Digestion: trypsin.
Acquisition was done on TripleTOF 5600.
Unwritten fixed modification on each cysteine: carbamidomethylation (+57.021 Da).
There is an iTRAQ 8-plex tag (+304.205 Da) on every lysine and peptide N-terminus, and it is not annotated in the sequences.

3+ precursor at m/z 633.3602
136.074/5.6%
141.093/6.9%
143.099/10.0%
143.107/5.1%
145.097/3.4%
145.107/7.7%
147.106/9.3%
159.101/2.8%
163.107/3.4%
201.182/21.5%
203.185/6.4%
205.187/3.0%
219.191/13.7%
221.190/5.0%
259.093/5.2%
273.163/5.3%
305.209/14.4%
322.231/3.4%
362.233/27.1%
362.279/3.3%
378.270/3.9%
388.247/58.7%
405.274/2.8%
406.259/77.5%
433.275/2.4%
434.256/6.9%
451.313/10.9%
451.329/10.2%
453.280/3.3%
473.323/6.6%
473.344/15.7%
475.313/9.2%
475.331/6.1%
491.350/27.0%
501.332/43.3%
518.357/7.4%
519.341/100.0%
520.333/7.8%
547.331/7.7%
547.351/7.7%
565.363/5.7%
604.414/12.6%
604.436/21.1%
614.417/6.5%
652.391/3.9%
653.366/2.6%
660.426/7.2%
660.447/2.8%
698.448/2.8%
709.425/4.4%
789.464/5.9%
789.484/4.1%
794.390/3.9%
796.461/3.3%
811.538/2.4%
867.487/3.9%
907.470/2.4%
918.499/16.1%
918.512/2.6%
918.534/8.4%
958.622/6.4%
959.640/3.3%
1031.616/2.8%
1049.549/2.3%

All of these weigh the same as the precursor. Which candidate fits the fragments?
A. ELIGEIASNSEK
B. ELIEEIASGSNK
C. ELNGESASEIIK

Option B: ELIEEIASGSNK. Count of matched b and y ions: 4 for A, 11 for B and 3 for C.

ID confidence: 99%
Peak assignments:
406.259 → a1
434.256 → b1
451.313 → y1
519.341 → a2
547.331 → b2
547.351 → y2-H2O
565.363 → y2
652.391 → y3
660.426 → b3
709.425 → y4
789.464 → b4
796.461 → y5
867.487 → y6
918.512 → b5